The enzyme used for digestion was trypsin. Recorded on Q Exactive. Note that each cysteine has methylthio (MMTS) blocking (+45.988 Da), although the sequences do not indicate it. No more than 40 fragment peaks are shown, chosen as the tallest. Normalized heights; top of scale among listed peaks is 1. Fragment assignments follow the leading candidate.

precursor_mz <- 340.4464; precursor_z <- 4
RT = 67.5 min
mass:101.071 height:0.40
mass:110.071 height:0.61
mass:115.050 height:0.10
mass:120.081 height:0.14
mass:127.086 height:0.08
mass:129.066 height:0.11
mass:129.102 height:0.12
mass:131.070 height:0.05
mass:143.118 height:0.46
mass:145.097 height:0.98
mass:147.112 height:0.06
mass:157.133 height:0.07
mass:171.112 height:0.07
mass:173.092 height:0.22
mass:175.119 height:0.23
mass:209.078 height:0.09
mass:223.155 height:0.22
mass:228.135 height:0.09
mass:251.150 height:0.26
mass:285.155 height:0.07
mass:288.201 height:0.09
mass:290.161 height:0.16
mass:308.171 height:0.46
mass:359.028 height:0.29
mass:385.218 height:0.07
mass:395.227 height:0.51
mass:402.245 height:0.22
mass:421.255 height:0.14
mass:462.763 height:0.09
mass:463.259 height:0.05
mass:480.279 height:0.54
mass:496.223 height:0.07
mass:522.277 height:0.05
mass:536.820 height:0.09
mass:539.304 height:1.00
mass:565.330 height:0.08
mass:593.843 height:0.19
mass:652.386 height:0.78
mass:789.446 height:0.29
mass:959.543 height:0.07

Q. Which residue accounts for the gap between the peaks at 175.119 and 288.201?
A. The match is leucine or isoleucine (L/I): gap 113.082, residue mass 113.084.

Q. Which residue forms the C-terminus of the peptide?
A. Residue: arginine (R).

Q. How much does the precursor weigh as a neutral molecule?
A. It is 1357.756 Da, since (m/z − 1.00728) × 4 gives that value.

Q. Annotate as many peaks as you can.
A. 101.071 = internal-AG-CO, 110.071 = imm(H), 115.050 = internal-GG, 129.066 = internal-AG, 143.118 = internal-GI-CO, 145.097 = a2+, 171.112 = internal-GI, 173.092 = b2+, 175.119 = y1+, 223.155 = internal-LH-CO, 228.135 = internal-NI, 251.150 = internal-LH, 285.155 = internal-GGIG, 288.201 = y2+, 308.171 = internal-GLH, 385.218 = y3-NH3+, 395.227 = y6++, 402.245 = y3+, 421.255 = internal-IGLH, 480.279 = y8++, 522.277 = y4-NH3+, 536.820 = y9++, 539.304 = y4+, 565.330 = y10++, 593.843 = y11++, 652.386 = y5+, 789.446 = y6+, 959.543 = y8+

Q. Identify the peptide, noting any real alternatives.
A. TAGGIGLHIHNIR
Probability correct: 99%

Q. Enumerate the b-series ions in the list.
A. b2.

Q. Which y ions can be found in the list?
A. y1, y2, y3, y4, y5, y6, y8, y9, y10 and y11.

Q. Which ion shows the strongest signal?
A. m/z 539.304, ion y4+, the last 4 residues (HNIR), charge 1+.